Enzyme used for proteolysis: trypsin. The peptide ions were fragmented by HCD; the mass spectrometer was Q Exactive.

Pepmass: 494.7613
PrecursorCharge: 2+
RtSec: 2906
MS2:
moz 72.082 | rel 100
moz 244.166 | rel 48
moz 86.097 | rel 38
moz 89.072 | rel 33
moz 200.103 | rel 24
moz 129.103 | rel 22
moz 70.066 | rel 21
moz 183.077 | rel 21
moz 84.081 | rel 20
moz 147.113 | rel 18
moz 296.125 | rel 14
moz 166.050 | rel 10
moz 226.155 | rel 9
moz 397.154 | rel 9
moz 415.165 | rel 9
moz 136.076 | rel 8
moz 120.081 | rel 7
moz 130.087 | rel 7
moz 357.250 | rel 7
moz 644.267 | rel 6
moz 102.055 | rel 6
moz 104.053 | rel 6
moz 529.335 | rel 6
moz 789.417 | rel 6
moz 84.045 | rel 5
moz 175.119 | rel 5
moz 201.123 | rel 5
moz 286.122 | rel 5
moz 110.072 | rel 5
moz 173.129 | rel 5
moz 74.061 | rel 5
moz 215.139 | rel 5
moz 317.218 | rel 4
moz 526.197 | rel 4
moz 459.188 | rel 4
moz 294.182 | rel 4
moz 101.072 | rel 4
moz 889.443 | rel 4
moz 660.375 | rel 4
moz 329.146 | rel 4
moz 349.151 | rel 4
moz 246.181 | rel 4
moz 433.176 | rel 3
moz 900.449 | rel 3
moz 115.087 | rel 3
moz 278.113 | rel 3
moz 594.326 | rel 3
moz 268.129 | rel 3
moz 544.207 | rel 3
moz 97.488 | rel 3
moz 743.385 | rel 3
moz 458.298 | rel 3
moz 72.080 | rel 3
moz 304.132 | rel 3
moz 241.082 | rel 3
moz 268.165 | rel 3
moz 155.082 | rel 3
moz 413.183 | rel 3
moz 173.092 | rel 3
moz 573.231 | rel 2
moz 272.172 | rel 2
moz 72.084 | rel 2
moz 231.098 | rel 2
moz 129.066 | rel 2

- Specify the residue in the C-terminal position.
  Lysine (K)

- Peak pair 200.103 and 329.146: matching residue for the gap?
  The match is glutamate (E): gap 129.043, residue mass 129.043.

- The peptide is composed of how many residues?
  It contains 9 residues.

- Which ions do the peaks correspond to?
  147.113 (y1 +K) | 244.166 (y2 +P) | 357.250 (y3 +L) | 458.298 (y4 +T) | 529.335 (y5 +A) | 660.375 (y6 +M) | 789.417 (y7 +E) | 200.103 (b2 +AQ) | 329.146 (b3 +E) | 129.103 (y1-H2O) | 130.087 (y1-NH3) | 226.155 (y2-H2O) | 900.449 (y8-NH3) | 183.077 (b2-NH3) | 286.122 (internal MAT-H2O) | 304.132 (internal MAT) | 433.176 (internal EMAT) | 70.066 (imm P) | 74.061 (imm T) | 84.045 (imm E-H2O) | 84.081 (imm K-NH3) | 86.097 (imm L/I) | 101.072 (imm Q) | 102.055 (imm E) | 104.053 (imm M)

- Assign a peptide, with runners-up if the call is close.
  AQEMATLPK
Probability: 99%
Not ruled out: none

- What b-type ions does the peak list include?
  b2 and b3.

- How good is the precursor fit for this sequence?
  theoretical_mz=494.7602; error=+2.2 ppm.